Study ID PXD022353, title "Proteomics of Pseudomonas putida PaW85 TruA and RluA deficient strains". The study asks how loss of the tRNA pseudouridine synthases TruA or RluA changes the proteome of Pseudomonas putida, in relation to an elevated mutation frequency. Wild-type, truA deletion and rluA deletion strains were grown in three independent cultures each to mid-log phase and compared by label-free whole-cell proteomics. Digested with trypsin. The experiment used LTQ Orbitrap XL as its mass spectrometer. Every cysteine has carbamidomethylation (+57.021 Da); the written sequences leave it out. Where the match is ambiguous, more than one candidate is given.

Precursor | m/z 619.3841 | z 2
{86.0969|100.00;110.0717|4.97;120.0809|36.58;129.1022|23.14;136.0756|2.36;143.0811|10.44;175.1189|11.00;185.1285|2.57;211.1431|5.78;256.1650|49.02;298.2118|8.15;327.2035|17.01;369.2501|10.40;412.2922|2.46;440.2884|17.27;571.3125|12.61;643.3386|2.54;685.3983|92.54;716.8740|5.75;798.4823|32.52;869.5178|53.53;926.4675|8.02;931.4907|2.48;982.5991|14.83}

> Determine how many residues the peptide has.
Number of residues: 12.

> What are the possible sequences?
* AALLALPNVSLR | very high, 99%

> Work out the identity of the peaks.
- 86.0969: Imm-L/I
- 685.3983: y6+
- 869.5178: y8+
- 256.1650: b3+
- 798.4823: y7+
- 440.2884: b5+
- 982.5991: y9+
- 571.3125: y5-NH3+
- 175.1189: y1+
- 143.0811: b2+
- 369.2501: b4+
- 298.2118: internal ALL
- 211.1431: internal LP
- 185.1285: internal AL
- 412.2922: a5+

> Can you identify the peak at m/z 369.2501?
The peak at m/z 369.2501 is the ion b4+, which here means the first 4 residues (AALL), charge 1+.

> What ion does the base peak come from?
The peak at m/z 86.0969 is assigned to Imm-L/I, which represents the immonium ion of leucine or isoleucine.

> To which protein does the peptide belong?
Glycine oxidase (thiO, Q88Q83), residues 157 to 168.